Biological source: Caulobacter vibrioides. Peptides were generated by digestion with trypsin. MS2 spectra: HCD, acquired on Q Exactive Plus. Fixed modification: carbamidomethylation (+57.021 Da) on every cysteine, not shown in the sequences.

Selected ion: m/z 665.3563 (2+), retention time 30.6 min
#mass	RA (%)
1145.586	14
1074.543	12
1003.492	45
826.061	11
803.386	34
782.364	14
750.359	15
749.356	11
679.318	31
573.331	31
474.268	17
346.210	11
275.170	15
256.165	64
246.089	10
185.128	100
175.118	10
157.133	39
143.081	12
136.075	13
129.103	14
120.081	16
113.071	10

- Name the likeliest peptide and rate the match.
  LAAASLDDVGAAAGK (99%)

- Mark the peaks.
  y1-H2O 129.103, int. AA 143.081, a2 157.133, b2 185.128, b3 256.165, y3 275.170, y4 346.210, y6 474.268, y7 573.331, y9 803.386, y11 1003.492, y12 1074.543, y13 1145.586